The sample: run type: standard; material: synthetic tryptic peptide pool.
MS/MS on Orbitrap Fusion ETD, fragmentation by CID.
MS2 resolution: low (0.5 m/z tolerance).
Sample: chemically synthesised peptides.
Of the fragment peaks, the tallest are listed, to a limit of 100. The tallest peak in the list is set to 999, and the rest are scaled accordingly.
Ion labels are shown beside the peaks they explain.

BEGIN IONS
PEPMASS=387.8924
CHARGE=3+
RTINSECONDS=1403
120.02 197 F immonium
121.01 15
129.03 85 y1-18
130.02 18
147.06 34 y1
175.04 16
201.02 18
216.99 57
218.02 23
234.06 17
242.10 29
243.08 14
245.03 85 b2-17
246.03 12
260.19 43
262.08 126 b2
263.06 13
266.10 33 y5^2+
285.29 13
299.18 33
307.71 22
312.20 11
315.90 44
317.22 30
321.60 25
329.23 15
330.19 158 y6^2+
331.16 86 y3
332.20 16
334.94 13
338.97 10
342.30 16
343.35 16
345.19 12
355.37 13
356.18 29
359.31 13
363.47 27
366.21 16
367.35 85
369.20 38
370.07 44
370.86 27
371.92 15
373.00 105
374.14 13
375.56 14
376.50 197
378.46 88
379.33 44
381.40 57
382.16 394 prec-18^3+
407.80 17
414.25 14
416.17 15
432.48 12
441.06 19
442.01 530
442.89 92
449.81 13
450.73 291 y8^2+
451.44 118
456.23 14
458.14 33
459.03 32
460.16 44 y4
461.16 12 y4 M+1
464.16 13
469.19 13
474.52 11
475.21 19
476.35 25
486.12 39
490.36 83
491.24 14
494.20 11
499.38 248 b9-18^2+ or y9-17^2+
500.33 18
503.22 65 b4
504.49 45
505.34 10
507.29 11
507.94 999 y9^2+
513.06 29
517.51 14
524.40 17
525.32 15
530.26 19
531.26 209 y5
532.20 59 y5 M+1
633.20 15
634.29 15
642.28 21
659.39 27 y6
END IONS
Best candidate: FNQIKAELAK
Confidence: high
Mods: none | Monoisotopic mass: 1160.6554 Da | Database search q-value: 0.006 | Precursor neutral mass: 1160.655 Da | Order taken from the database: Q3-I4, L8-A9